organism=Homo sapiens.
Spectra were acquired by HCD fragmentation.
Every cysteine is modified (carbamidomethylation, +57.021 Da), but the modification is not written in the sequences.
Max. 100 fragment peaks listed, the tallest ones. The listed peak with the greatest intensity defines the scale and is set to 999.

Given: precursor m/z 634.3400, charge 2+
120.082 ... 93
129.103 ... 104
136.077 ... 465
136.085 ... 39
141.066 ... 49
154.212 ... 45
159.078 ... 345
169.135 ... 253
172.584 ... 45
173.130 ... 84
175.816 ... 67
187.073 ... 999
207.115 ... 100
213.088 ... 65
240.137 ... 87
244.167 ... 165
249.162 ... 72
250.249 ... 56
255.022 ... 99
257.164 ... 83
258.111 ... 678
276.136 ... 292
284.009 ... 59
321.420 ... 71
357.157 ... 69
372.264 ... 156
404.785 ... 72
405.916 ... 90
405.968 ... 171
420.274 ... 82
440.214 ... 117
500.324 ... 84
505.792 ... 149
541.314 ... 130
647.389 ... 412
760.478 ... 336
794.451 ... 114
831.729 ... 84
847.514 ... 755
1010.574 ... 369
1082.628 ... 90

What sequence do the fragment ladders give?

A precursor at m/z 634.3400 with charge 2+ means a neutral mass of 1266.665 Da.

Reading the y ions from the C-terminus, with water plus a proton (19.018) as the start:
y2 244.167: +225.149 = tentatively K + P, order unknown
y3 372.264: +128.097 = K
y4 500.324: +128.060 = Q
y5 647.389: +147.065 = F
y6 760.478: +113.089 = L/I
y7 847.514: +87.036 = S
y8 1010.574: +163.060 = Y
From the final y ion to the whole peptide (MH+): 257.10 = tentatively A + W, or C(+57.02) + P, or E + Q, order unknown

Starting from a proton (1.007), the b series reads from the N-terminus:
b 187.073: +186.066 = tentatively W, or A + D, or E + G, order unknown
b 258.111: +71.038 = A

From these steps alone: [gap 186.066]AYSLFQK[gap 225.149]. I and L are not distinguished.

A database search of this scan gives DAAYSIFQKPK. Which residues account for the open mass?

186.066 = DA (calculated 186.064)
225.149 = PK (calculated 225.148)
The whole peptide comes to 1266.661 Da, against 1266.665 measured.

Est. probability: 0.90
Labelled peaks:
- 244.167: y2
- 372.264: y3
- 500.324: y4
- 647.389: y5
- 760.478: y6
- 847.514: y7
- 1010.574: y8
- 505.792: y8^2+
- 541.314: y9^2+
- 187.073: b2
- 258.111: b3
- 129.103: y1-H2O
- 159.078: a2
- 257.164: int(QK)
- 276.136: int(FQ)
- 120.082: imm(F)
- 136.077: imm(Y)